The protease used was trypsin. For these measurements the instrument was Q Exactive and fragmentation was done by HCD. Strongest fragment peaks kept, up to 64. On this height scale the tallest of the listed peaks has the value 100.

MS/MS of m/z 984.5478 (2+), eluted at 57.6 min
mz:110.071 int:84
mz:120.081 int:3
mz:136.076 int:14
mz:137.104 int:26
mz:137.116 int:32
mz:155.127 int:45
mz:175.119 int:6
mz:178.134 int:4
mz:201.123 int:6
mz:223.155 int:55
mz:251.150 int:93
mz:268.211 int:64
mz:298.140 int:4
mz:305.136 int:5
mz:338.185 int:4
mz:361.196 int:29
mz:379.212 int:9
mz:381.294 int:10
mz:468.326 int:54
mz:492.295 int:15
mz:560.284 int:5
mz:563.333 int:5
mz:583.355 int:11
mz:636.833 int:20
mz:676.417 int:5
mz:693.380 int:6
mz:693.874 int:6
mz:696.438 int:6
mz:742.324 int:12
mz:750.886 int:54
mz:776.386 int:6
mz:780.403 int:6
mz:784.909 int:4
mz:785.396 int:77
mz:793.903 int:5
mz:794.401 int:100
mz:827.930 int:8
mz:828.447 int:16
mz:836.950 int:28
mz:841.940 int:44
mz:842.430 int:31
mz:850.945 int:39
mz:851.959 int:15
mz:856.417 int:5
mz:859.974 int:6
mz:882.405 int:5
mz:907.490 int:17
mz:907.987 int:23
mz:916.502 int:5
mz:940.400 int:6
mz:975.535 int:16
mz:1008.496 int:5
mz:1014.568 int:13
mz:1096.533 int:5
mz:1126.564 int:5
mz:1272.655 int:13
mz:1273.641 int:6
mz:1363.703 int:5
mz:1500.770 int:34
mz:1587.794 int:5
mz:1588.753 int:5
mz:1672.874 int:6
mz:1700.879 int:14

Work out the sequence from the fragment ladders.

The precursor sits at m/z 984.5478 with charge 2+, so the neutral mass is 1967.081 Da.

The y series goes from the C-terminus, and its starting value is water plus a proton (19.018):
y1 155.127: +136.109 = K(+8.01)
y2 268.211: +113.084 = L/I
y3 381.294: +113.083 = L/I
y4 468.326: +87.032 = S
y5 583.355: +115.029 = D
y6 696.438: +113.083 = L/I
y? 1126.564: +430.126 = residues left unassigned
The last y ion falls 841.52 short of MH+, which corresponds to residues left unassigned

The b ladder begins at 1.007 (a proton) and is read from the N-terminus:
b2 251.150: +250.143 = tentatively H + L/I, order unknown
b3 379.212: +128.062 = Q
b4 492.295: +113.083 = L/I
b5 563.333: +71.038 = A
b6 676.417: +113.084 = L/I
b? 1014.568: +338.151 = residues left unassigned
b? 1272.655: +258.087 = tentatively E + E
b? 1500.770: +228.115 = tentatively D + L/I, or E + V, order unknown
b? 1587.794: +87.024 = S
b? 1700.879: +113.085 = L/I
Last b -> MH+ - H2O (whole peptide): 249.20 = residues left unassigned

The complement of y 1126.564 lies 166.11 from b 676.417: R(+10.01)
The complement of y 1126.564 lies 172.04 from b 1014.568: tentatively D + G, order unknown

That gives [250.143]QLALR(+10.01)[172.04][258.087]LDSLLK(+8.01); these steps do not settle the rest. Read L as L or I.

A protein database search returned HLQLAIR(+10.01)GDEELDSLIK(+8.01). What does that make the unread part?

- HL: calculated 250.143, observed 250.143
- GD: calculated 172.048, observed 172.04
- EE: calculated 258.085, observed 258.087
The peptide's calculated mass is 1967.081 Da.

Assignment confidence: 0.99
Peak labels:
* 155.127 = y1+
* 268.211 = y2+
* 381.294 = y3+
* 468.326 = y4+
* 583.355 = y5+
* 696.438 = y6+
* 1126.564 = y10+
* 251.150 = b2+
* 379.212 = b3+
* 492.295 = b4+
* 563.333 = b5+
* 676.417 = b6+
* 1014.568 = b9+
* 1272.655 = b11+
* 636.833 = b11++
* 693.380 = b12++
* 1500.770 = b13+
* 750.886 = b13++
* 1587.794 = b14+
* 794.401 = b14++
* 1700.879 = b15+
* 850.945 = b15++
* 907.490 = b16++
* 137.116 = y1-H2O+
* 361.196 = b3-H2O+
* 785.396 = b14-H2O++
* 841.940 = b15-H2O++
* 842.430 = b15-NH3++
* 223.155 = a2+
* 975.535 = parent-H2O++
* 201.123 = int(SL)
* 110.071 = imm H
* 907.987 = b16++ M+1